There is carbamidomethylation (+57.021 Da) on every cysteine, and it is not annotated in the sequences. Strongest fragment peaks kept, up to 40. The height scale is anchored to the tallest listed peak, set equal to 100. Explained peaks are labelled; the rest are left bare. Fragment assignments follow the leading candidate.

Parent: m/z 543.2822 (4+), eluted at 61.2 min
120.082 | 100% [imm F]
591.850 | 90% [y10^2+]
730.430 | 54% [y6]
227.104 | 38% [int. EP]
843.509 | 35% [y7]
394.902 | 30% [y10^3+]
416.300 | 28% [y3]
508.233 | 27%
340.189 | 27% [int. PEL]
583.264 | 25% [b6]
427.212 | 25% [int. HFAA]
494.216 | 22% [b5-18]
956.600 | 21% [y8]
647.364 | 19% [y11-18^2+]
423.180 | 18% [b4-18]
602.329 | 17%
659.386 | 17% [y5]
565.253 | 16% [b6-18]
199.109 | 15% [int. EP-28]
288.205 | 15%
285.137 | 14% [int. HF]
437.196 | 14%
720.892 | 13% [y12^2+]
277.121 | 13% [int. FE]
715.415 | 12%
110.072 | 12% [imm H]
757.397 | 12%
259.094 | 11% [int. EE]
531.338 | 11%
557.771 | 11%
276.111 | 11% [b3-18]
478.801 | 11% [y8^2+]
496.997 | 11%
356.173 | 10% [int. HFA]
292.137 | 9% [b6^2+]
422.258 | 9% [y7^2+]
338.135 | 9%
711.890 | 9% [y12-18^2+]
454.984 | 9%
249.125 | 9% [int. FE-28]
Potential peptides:
#1 (ac)-GGHFAAFEEPELLAQDIRK, 90%
Chemical formula: C98H148N26O30
Calculated monoisotopic mass: 2169.0855 Da
Error: +6.5 ppm
Intensity explained: 83%
Cleavages seen: 8 of 18
Protein's organism: Homo sapiens

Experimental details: Sampled organism(s): Homo sapiens. Digestion: trypsin. Fragmentation used: HCD.